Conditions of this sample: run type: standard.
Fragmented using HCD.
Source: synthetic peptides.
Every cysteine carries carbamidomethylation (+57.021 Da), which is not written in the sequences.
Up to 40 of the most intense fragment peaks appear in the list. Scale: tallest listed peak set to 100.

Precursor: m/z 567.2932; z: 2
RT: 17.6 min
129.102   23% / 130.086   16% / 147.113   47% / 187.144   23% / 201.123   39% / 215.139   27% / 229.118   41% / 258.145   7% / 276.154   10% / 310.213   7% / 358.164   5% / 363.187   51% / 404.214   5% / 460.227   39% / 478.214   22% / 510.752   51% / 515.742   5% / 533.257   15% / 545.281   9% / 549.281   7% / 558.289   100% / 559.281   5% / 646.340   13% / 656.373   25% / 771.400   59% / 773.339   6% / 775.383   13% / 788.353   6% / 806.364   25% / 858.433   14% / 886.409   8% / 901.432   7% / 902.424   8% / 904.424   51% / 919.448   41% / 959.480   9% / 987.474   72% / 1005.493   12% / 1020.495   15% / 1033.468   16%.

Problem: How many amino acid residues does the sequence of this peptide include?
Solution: The peptide has 10 residues.

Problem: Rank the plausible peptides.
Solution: LTIGRDDSEK
Confidence: almost certain, 99%
Alternatives: none

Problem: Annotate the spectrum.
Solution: precursor-H2O++ = 558.289, b9 = 987.474, b7 = 771.400, y3 = 363.187, y9++ = 510.752, y1 = 147.113, y8 = 919.448, y8++ = 460.227, b2 = 215.139, y7 = 806.364, b6 = 656.373, a2 = 187.144, y1-H2O = 129.102, y4 = 478.214, y1-NH3 = 130.086, y9 = 1020.495, b8 = 858.433, y2 = 276.154, a9 = 959.480, y8-NH3 = 902.424, y8-H2O = 901.432, b3-H2O = 310.213, y2-H2O = 258.145, y7-H2O = 788.353

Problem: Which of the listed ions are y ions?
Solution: y1, y2, y3, y4, y7, y8 and y9.